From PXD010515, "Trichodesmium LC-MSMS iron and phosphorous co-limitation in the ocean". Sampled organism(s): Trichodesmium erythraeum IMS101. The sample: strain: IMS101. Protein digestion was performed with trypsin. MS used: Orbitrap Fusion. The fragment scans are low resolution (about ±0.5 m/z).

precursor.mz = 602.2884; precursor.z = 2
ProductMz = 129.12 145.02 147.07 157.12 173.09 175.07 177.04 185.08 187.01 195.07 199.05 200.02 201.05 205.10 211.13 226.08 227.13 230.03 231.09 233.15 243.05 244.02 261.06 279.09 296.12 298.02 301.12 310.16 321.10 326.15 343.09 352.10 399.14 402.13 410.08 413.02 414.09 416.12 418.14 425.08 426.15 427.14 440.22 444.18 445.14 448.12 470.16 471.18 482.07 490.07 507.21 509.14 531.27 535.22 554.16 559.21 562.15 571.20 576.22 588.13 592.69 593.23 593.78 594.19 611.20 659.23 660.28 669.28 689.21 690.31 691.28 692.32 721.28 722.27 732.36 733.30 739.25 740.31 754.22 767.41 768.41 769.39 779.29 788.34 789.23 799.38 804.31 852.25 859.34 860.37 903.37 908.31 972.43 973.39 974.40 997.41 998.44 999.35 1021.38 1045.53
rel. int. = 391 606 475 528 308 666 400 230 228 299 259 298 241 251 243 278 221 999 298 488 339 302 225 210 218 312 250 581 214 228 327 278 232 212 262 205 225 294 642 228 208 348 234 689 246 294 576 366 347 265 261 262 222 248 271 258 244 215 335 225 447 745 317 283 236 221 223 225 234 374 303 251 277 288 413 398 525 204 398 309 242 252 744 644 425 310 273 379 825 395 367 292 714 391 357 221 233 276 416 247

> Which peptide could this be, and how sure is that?
GFFIQEGDYK - 99%

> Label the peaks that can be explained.
147.07: y1, 177.04: a2, 187.01: b2-H2O, 205.10: b2, 310.16: y2, 352.10: b3, 425.08: y3, 482.07: y4, 611.20: y5, 721.28: y6-H2O, 722.27: b6, 739.25: y6, 740.31: y6 M+1, 779.29: b7, 852.25: y7, 999.35: y8

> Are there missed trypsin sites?
Missed sites: 0.

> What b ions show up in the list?
b2, b3, b6 and b7.

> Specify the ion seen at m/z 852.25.
At m/z 852.25 the ion is y7, which denotes the last 7 residues (IQEGDYK), charge 1+.

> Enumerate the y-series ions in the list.
y1, y2, y3, y4, y5, y6, y7 and y8.